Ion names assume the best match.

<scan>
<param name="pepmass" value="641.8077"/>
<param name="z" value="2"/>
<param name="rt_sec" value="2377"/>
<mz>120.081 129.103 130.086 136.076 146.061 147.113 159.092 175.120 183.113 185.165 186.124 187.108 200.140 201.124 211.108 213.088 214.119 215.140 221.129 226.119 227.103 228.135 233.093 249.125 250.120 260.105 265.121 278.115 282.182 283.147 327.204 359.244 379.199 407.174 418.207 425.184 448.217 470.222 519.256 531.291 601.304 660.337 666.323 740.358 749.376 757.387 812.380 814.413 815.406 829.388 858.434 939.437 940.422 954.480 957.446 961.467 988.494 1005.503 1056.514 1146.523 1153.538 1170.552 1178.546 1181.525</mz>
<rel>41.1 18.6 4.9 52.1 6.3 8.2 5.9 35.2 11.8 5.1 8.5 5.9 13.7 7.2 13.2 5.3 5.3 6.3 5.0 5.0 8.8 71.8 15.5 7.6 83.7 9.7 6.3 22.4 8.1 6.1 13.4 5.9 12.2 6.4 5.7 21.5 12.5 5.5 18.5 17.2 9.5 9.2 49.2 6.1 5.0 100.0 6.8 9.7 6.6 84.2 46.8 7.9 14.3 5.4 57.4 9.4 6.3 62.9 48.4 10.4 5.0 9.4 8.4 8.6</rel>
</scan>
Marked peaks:
y(1) 175.120
y(3) 418.207
y(4) 531.291
y(5) 660.337
y(6) 757.387
y(6)(2+) 379.199
y(7) 858.434
y(8) 1005.503
b(2) 278.115
b(3) 425.184
y(6)-NH3 740.358
b(2)-H2O 260.105
b(3)-H2O 407.174
a(2) 250.120
internal-LN-CO 200.140
internal-FT-CO 221.129
internal-PE 227.103
internal-LN 228.135
internal-FT 249.125
imm(F) 120.081
imm(Y) 136.076
Possible peptides:
1) NYFTPELNER (prob. 0.99)
Monoisotopic mass: 1281.5990 Da; Neutral mass: 1281.601 Da

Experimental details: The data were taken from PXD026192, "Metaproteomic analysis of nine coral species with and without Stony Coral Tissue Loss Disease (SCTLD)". Sample conditions: organism: Pseudodiploria strigosa; material: coral nubbin (tissue with skeleton). Peptides were generated by digestion with trypsin. Instrument for these spectra: Orbitrap Fusion Lumos.